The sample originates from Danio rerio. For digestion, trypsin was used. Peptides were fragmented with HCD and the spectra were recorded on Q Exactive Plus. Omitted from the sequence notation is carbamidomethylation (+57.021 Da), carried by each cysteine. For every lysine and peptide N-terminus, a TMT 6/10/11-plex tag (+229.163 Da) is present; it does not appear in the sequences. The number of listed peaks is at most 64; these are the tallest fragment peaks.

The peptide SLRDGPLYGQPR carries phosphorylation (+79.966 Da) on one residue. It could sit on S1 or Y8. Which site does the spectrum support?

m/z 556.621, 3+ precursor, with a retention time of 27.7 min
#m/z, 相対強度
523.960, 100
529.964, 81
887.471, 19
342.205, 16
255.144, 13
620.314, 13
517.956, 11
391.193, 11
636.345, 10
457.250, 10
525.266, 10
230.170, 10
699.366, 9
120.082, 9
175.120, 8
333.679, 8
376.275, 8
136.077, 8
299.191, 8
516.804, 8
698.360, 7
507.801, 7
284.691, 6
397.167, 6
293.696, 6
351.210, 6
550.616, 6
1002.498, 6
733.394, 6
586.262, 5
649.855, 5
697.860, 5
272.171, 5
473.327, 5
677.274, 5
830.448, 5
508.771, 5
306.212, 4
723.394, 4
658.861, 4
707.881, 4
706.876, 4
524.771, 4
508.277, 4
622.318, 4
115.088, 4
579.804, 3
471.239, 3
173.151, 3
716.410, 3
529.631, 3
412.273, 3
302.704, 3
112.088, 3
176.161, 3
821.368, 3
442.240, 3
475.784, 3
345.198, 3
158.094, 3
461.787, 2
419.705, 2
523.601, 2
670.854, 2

Fits S1, not Y8: b4 2+ at 391.193, y5 at 620.314 and y8 at 887.471. The site is S1, and the peptide is written S(+79.97)LRDGPLYGQPR.

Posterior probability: 0.99
Fragment annotation: 523.960 prec-H3PO4 3+, 887.471 y8, 342.205 b4-H3PO4 2+, 255.144 y2-NH3, 620.314 y5, 391.193 b4 2+, 636.345 y11 2+, 457.250 y4, 230.170 cleaved tag, 175.120 y1, 333.679 b3 2+, 136.077 imm(Y), 284.691 b3-H3PO4 2+, 397.167 b1, 550.616 prec-H2O 3+, 1002.498 y9, 733.394 y6, 649.855 b10-H3PO4 2+, 272.171 y2, 830.448 y7, 524.771 b7 2+, 579.804 y10 2+, 412.273 b2-H3PO4, 821.368 b5-NH3, 442.240 int LRDG, 475.784 b7-H3PO4 2+, 158.094 y1-NH3, 419.705 b5 2+